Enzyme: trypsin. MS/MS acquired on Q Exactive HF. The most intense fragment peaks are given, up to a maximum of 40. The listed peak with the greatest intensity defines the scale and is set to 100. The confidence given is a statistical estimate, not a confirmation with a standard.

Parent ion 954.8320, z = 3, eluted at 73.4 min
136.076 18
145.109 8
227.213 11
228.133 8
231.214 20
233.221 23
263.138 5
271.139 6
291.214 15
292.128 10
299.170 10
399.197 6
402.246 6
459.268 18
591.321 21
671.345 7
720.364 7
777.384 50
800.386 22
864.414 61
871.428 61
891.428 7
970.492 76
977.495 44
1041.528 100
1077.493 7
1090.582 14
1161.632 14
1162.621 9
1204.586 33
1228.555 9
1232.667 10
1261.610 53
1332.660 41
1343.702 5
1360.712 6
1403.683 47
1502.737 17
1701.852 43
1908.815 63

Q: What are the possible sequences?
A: (+144.10)-SINPDEAVAYGAAVQAAILSGEGNEK(+144.10)
Estimated probability: 99%

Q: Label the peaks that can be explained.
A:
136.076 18 immonium Y
145.109 8 intact tag
227.213 11 n/a
228.133 8 internal IN
231.214 20 n/a
233.221 23 n/a
263.138 5 n/a
271.139 6 internal QAA
291.214 15 y1
292.128 10 internal AYG
299.170 10 internal AVQ
399.197 6 n/a
402.246 6 y2-H2O
459.268 18 b3
591.321 21 y4
671.345 7 b5
720.364 7 y5
777.384 50 y6
800.386 22 b6
864.414 61 y7
871.428 61 b7
891.428 7 n/a
970.492 76 b8
977.495 44 y8
1041.528 100 b9
1077.493 7 n/a
1090.582 14 y9
1161.632 14 y10
1162.621 9 n/a
1204.586 33 b10
1228.555 9 n/a
1232.667 10 y11
1261.610 53 b11
1332.660 41 b12
1343.702 5 y12-NH3
1360.712 6 y12
1403.683 47 b13
1502.737 17 b14
1701.852 43 b16
1908.815 63 n/a

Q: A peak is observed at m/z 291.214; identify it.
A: At m/z 291.214: y1, corresponding to the last residue (K), charge 1+.